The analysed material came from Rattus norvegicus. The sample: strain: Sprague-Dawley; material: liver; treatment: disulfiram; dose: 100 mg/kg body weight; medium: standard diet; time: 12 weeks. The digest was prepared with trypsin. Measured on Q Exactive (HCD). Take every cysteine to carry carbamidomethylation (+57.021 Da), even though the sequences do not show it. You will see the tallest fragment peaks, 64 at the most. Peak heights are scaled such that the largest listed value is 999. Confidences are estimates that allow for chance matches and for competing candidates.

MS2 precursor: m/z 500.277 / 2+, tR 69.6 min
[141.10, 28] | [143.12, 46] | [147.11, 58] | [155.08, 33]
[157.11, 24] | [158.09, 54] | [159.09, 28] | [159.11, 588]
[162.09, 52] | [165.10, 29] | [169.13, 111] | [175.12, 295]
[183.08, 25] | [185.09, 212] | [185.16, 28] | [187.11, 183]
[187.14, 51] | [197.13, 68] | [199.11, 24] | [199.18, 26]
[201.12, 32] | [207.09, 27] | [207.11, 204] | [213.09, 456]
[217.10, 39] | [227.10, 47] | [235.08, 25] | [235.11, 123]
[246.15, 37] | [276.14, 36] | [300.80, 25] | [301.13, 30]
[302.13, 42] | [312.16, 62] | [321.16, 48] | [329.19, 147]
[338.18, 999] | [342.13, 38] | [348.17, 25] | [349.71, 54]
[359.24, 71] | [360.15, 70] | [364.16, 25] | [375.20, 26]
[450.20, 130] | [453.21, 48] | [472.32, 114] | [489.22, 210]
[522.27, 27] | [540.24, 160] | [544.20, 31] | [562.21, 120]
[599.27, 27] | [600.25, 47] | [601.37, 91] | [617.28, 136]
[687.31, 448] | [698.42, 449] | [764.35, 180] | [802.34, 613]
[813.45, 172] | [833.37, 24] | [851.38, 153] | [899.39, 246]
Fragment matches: 175.12 -> y1; 246.15 -> y2; 359.24 -> y3; 472.32 -> y4; 601.37 -> y5; 698.42 -> y6; 349.71 -> y6^2; 813.45 -> y7; 187.11 -> b2; 302.13 -> b3; 157.11 -> y1-H2O; 158.09 -> y1-NH3; 159.11 -> a2; 342.13 -> int(DPE)
Sequence: SVDPEIIAR [0.99]
Formula: C43H74N12O15; Cleavages seen: 7 of 8
Likely co-fragmented peptide: VPDFSDYR, charge 2, m/z 499.73; its peaks: 197.13 -> b2; 338.18 -> y2; 453.21 -> y3; 540.24 -> y4; 687.31 -> y5; 802.34 -> y6; 899.39 -> y7